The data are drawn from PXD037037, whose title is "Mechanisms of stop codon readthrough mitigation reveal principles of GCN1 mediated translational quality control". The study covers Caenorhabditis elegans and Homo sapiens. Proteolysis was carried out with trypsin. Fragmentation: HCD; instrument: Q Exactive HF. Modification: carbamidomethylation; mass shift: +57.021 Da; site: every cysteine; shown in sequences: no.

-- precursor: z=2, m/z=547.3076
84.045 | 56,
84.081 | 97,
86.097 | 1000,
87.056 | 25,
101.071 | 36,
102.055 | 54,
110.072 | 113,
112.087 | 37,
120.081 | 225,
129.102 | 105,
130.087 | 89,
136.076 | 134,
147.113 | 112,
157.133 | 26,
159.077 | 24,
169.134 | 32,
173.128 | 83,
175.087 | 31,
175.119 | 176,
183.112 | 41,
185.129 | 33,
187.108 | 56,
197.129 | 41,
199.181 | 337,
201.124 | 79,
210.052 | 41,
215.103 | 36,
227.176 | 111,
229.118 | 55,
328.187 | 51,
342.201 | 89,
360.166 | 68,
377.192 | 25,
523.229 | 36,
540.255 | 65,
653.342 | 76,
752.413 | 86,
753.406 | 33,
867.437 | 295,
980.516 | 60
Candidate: ILDVIYW[Oxidation]R
Assignment confidence: high
Mods: oxidation on W7; Elemental formula: C53H80N12O13; Theoretical neutral mass: 1092.5968 Da; Precursor mass error: +3.5 ppm; Share of listed intensity explained: 69%; Cleavages seen: 7 of 7; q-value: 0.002; Taxon: Caenorhabditis elegans; Measured neutral mass: 1092.601 Da; Residues the ladder does not order: none
Fragment assignments: 86.097 = L/I immonium, 112.087 = R-NH3 immonium, 136.076 = Y immonium, 175.119 = y1, 187.108 = internal DV-CO, 199.181 = a2, 201.124 = internal LD-CO, 215.103 = internal DV, 227.176 = b2, 229.118 = internal LD, 328.187 = internal LDV, 342.201 = b3, 360.166 = y2-NH3, 377.192 = y2, 523.229 = y3-NH3, 540.255 = y3, 653.342 = y4, 752.413 = y5, 867.437 = y6, 980.516 = y7